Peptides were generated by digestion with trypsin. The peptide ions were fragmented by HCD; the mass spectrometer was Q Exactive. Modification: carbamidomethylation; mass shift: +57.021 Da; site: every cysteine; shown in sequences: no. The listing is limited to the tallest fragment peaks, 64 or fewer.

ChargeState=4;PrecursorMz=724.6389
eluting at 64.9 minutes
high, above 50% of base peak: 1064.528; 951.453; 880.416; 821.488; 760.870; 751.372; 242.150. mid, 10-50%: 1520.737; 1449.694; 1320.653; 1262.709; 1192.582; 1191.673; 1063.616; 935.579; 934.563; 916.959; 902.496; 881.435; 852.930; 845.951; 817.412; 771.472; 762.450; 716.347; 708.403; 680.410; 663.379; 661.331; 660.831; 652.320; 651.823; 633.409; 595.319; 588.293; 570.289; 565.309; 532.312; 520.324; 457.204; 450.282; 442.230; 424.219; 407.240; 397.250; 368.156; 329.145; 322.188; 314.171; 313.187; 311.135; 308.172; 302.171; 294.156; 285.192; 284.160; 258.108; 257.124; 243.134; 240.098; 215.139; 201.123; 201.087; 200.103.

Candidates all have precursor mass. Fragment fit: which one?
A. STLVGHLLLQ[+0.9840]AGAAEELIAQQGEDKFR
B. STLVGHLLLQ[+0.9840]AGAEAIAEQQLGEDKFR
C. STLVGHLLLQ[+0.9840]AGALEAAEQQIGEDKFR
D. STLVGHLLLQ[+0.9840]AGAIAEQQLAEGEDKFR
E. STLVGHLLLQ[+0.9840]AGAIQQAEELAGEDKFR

D; STLVGHLLLQ[+0.9840]AGAIAEQQLAEGEDKFR. Matched b and y ion counts: 17 for A, 19 for B, 21 for C, 25 for D and 20 for E.

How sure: 99%
Peak annotations: y2 (322.188) | y3 (450.282) | y4 (565.309) | y6 (751.372) | y7 (880.416) | y8 (951.453) | y9 (1064.528) | y11 (1320.653) | y11²⁺ (660.831) | y12 (1449.694) | y13 (1520.737) | y13²⁺ (760.870) | y14²⁺ (817.412) | y15²⁺ (852.930) | y16²⁺ (881.435) | y17²⁺ (916.959) | b3 (302.171) | b6 (595.319) | b7 (708.403) | b8 (821.488) | b9 (934.563) | b10 (1063.616) | b10²⁺ (532.312) | b12 (1191.673) | b13 (1262.709) | y10-NH3²⁺ (588.293) | y11-H2O²⁺ (651.823) | y11-NH3²⁺ (652.320) | y12-H2O²⁺ (716.347) | b3-H2O (284.160) | a7 (680.410) | AGA internal (200.103) | Q[+0.9840]A internal (201.087) | TL internal (215.139) | EQ-H2O internal (240.098) | QL internal (242.150) | LQ[+0.9840] internal (243.134) | QQ internal (257.124) | EQ internal (258.108) | VGH internal (294.156) | GHL internal (308.172) | AEQ-H2O internal (311.135) | QLA internal (313.187) | LQ[+0.9840]A internal (314.171) | AEQ internal (329.145) | LVGH internal (407.240) | IAEQ internal (442.230) | AEQQ internal (457.204) | y11²⁺ isotope (661.331)